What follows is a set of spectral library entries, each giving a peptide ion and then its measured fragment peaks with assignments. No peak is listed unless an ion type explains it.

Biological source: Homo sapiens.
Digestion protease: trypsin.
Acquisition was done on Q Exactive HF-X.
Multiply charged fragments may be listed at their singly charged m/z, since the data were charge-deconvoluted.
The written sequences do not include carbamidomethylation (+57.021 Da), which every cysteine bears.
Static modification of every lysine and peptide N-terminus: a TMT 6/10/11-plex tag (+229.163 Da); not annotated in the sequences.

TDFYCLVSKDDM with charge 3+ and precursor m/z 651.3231
1. m/z=593.31; height=999; assignment=b3
2. m/z=136.08; height=810; assignment=Imm-Y
3. m/z=230.17; height=804; assignment=intact tag
4. m/z=446.25; height=716; assignment=b2
5. m/z=756.38; height=661; assignment=b4
6. m/z=133.04; height=578; assignment=Imm-C(cam)
7. m/z=824.40; height=513; assignment=y5
8. m/z=916.41; height=479; assignment=b5
9. m/z=120.08; height=367; assignment=Imm-F
10. m/z=675.35; height=262; assignment=int(SKDD)
11. m/z=923.47; height=258; assignment=y6
12. m/z=888.42; height=258; assignment=a5
13. m/z=728.39; height=235; assignment=a4
14. m/z=560.33; height=146; assignment=int(SKD)
15. m/z=737.37; height=122; assignment=y4
16. m/z=565.32; height=120; assignment=a3
17. m/z=1029.49; height=117; assignment=b6
18. m/z=445.30; height=116; assignment=int(SK)
19. m/z=150.06; height=94; assignment=y1
20. m/z=246.13; height=76; assignment=int(CL-CO)
21. m/z=331.22; height=74; assignment=b1
22. m/z=1036.56; height=66; assignment=y7
23. m/z=104.05; height=62; assignment=Imm-M
24. m/z=659.39; height=60; assignment=int(VSKD)
25. m/z=1001.50; height=56; assignment=a6
26. m/z=719.36; height=51; assignment=y4-H2O
27. m/z=427.29; height=50; assignment=int(SK-H2O)
28. m/z=473.29; height=47; assignment=int(KD)
29. m/z=231.06; height=44; assignment=int(DD)
30. m/z=588.32; height=42; assignment=int(KDD)
31. m/z=274.12; height=35; assignment=int(CL)
Probability correct: 99%

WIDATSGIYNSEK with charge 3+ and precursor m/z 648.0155
1. m/z=230.17; height=999; assignment=intact tag
2. m/z=136.08; height=890; assignment=Imm-Y
3. m/z=376.28; height=439; assignment=y1
4. m/z=644.36; height=300; assignment=b3
5. m/z=592.35; height=209; assignment=y3
6. m/z=715.40; height=183; assignment=b4
7. m/z=706.40; height=151; assignment=y4
8. m/z=505.32; height=141; assignment=y2
9. m/z=416.25; height=123; assignment=b1
10. m/z=960.50; height=108; assignment=b7
11. m/z=869.46; height=91; assignment=y5
12. m/z=816.45; height=89; assignment=b5
13. m/z=529.34; height=86; assignment=b2
14. m/z=689.37; height=69; assignment=y4-NH3
15. m/z=903.48; height=57; assignment=b6
16. m/z=852.43; height=49; assignment=y5-NH3
17. m/z=942.49; height=44; assignment=b7-H2O
18. m/z=102.06; height=40; assignment=Imm-E
Probability correct: 99%

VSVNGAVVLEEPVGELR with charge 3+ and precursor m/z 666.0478
1. m/z=757.44; height=999; assignment=b6
2. m/z=686.41; height=705; assignment=b5
3. m/z=670.39; height=617; assignment=y6
4. m/z=856.51; height=486; assignment=b7
5. m/z=230.17; height=262; assignment=intact tag
6. m/z=928.48; height=262; assignment=y8
7. m/z=288.20; height=216; assignment=y2
8. m/z=1041.56; height=209; assignment=y9
9. m/z=175.12; height=206; assignment=y1
10. m/z=629.38; height=191; assignment=b4
11. m/z=729.45; height=173; assignment=a6
12. m/z=799.43; height=159; assignment=y7
13. m/z=515.34; height=126; assignment=b3
14. m/z=329.24; height=103; assignment=b1
15. m/z=474.27; height=101; assignment=y4
16. m/z=416.27; height=99; assignment=b2
17. m/z=243.13; height=97; assignment=int(LE)
18. m/z=1140.63; height=96; assignment=y10
19. m/z=169.13; height=95; assignment=int(PV-CO)
20. m/z=383.19; height=88; assignment=int(EPVG)
21. m/z=215.14; height=86; assignment=int(LE-CO)
22. m/z=185.17; height=73; assignment=int(VL-CO)
23. m/z=653.36; height=67; assignment=y6-NH3
24. m/z=197.13; height=62; assignment=int(PV)
25. m/z=828.52; height=61; assignment=a7
26. m/z=910.47; height=58; assignment=y8-H2O
27. m/z=213.16; height=56; assignment=int(VL)
28. m/z=573.34; height=54; assignment=y5
29. m/z=102.06; height=52; assignment=Imm-E
30. m/z=271.18; height=51; assignment=y2-NH3
31. m/z=955.58; height=50; assignment=b8
32. m/z=781.42; height=50; assignment=y7-H2O
33. m/z=259.09; height=45; assignment=int(EE)
34. m/z=158.09; height=41; assignment=y1-NH3
35. m/z=254.15; height=37; assignment=int(PVG)
36. m/z=740.42; height=34; assignment=b6-NH3
37. m/z=301.24; height=34; assignment=a1
38. m/z=457.24; height=27; assignment=y4-NH3
39. m/z=487.35; height=24; assignment=a3
40. m/z=187.07; height=24; assignment=int(GE)
41. m/z=496.28; height=23; assignment=int(PVGEL)
42. m/z=241.08; height=23; assignment=int(EE-H2O)
43. m/z=112.09; height=20; assignment=Imm-R-NH3
Probability correct: 99%

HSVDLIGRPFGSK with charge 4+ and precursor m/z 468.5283
1. m/z=230.17; height=999; assignment=intact tag
2. m/z=668.36; height=898; assignment=b4
3. m/z=367.23; height=719; assignment=b1
4. m/z=1090.66; height=686; assignment=y8
5. m/z=454.26; height=575; assignment=b2
6. m/z=1203.74; height=508; assignment=y9
7. m/z=764.45; height=457; assignment=y5
8. m/z=525.34; height=415; assignment=a3
9. m/z=376.28; height=363; assignment=y1
10. m/z=489.29; height=313; assignment=y7(2+)
11. m/z=227.63; height=283; assignment=b2(2+)
12. m/z=520.33; height=255; assignment=y3
13. m/z=436.25; height=208; assignment=b2-H2O
14. m/z=184.12; height=205; assignment=b1(2+)
15. m/z=110.07; height=188; assignment=Imm-H
16. m/z=120.08; height=130; assignment=Imm-F
17. m/z=339.24; height=130; assignment=a1
18. m/z=218.63; height=128; assignment=b2-H2O(2+)
19. m/z=201.12; height=124; assignment=int(DL-CO)
20. m/z=426.27; height=94; assignment=a2
21. m/z=327.21; height=90; assignment=int(IGR)
22. m/z=667.40; height=90; assignment=y4
23. m/z=650.35; height=86; assignment=b4-H2O
24. m/z=553.33; height=80; assignment=b3
25. m/z=214.13; height=76; assignment=int(GR)
26. m/z=229.12; height=74; assignment=int(DL)
27. m/z=535.32; height=68; assignment=b3-H2O
28. m/z=463.31; height=66; assignment=y2
29. m/z=382.73; height=59; assignment=y5(2+)
30. m/z=112.09; height=51; assignment=Imm-R-NH3
31. m/z=781.44; height=45; assignment=b5
Probability correct: 99%